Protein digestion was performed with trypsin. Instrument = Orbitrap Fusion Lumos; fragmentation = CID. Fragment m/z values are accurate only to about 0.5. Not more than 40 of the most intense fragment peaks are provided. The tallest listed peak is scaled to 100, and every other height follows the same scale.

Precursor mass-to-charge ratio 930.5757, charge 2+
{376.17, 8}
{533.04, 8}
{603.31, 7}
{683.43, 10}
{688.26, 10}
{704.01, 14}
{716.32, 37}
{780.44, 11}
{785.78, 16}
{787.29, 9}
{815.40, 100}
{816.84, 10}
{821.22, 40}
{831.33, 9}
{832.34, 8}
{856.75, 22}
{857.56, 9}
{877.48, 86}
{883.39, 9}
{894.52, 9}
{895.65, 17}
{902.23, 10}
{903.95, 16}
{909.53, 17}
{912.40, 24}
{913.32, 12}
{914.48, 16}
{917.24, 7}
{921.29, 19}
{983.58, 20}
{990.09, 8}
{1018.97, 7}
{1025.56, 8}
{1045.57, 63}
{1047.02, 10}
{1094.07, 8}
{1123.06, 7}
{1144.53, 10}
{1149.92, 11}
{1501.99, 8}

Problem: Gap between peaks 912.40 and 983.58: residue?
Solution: The gap amounts to 71.18; the matching residue is alanine (A) at residue mass 71.04.

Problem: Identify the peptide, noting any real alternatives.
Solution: (+229.16)-EPFLVPAPPPPLK(+229.16) - confident

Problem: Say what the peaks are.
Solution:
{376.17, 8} [y1]
{533.04, 8} [?]
{603.31, 7} [b3]
{683.43, 10} [y4]
{688.26, 10} [a4]
{704.01, 14} [?]
{716.32, 37} [b4]
{780.44, 11} [y5]
{785.78, 16} [?]
{787.29, 9} [?]
{815.40, 100} [b5]
{816.84, 10} [?]
{821.22, 40} [?]
{831.33, 9} [?]
{832.34, 8} [?]
{856.75, 22} [?]
{857.56, 9} [?]
{877.48, 86} [y6]
{883.39, 9} [?]
{894.52, 9} [b6-H2O]
{895.65, 17} [?]
{902.23, 10} [?]
{903.95, 16} [?]
{909.53, 17} [?]
{912.40, 24} [b6]
{913.32, 12} [b6 13C]
{914.48, 16} [?]
{917.24, 7} [?]
{921.29, 19} [prec-H2O^2]
{983.58, 20} [b7]
{990.09, 8} [?]
{1018.97, 7} [?]
{1025.56, 8} [?]
{1045.57, 63} [y8]
{1047.02, 10} [?]
{1094.07, 8} [?]
{1123.06, 7} [?]
{1144.53, 10} [y9]
{1149.92, 11} [?]
{1501.99, 8} [y12]

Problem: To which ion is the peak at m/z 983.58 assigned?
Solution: m/z 983.58 is labelled b7, which refers to the first 7 residues (EPFLVPA), charge 1+.